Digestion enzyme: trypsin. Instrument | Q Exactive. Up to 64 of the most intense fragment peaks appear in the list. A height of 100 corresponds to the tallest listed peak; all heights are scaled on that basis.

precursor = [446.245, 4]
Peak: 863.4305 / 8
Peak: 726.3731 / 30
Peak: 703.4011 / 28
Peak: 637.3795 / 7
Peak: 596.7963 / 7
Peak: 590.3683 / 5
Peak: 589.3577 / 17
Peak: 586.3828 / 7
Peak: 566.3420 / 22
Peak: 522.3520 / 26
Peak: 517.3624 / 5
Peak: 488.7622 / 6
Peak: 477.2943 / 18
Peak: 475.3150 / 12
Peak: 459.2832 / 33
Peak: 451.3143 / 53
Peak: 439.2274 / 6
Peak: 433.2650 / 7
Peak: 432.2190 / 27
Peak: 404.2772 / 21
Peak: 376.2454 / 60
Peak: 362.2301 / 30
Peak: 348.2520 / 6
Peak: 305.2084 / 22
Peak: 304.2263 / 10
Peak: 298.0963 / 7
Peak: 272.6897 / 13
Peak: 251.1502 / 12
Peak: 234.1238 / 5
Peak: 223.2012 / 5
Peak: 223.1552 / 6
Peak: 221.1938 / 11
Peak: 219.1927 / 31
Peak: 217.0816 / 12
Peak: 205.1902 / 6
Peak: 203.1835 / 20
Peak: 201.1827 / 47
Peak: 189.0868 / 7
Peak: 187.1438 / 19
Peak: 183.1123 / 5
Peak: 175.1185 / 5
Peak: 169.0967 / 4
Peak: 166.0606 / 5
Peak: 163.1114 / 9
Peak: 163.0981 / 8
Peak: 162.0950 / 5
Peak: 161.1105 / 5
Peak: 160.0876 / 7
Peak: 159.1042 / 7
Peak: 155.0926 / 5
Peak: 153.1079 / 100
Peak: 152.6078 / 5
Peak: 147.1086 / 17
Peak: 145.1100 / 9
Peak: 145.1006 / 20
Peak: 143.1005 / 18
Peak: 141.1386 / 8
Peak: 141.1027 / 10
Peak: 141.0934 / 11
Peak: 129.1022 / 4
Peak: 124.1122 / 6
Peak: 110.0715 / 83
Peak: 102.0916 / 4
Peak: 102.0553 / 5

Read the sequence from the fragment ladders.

The neutral mass of the precursor (m/z 446.245, 4+) is 1780.951 Da.

y ions: C-terminus first, starting mass water plus a proton (19.018):
y1 451.3143: +432.2965 = K(+304.21)
y2 566.3420: +115.0277 = D
y3 726.3731: +160.0311 = C(+57.02)
y4 863.4305: +137.0574 = H
What remains between the final y ion and the whole peptide (MH+)? 918.53 = residues left unassigned

b series, reading in from the N-terminus, initial value a proton (1.007):
b1 376.2454: +375.2381 = A with the terminal +304.21
b2 477.2943: +101.0489 = T

Given the precursor mass, the b ion at 477.2943 and the y ion at 863.4305 break bonds that are 442.24 apart: residues left unassigned

Reading, N- to C-terminus: [iTRAQ8plex]-AT[442.24 Da]HC[Carbamidomethyl]DK[iTRAQ8plex] (unresolved stretches are given as masses).

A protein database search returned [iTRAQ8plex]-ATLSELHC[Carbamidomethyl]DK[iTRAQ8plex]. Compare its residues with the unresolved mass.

- LSEL: calculated 442.243, observed 442.24
Its calculated mass is 1780.960 Da, and the precursor gives 1780.951.

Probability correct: 99%
Explained peaks:
451.3143 y1
566.3420 y2
726.3731 y3
863.4305 y4
432.2190 y4 2+
488.7622 y5 2+
596.7963 y7 2+
376.2454 b1
477.2943 b2
459.2832 b2-H2O
348.2520 a1
102.0553 E immonium
110.0715 H immonium
305.2084 intact tag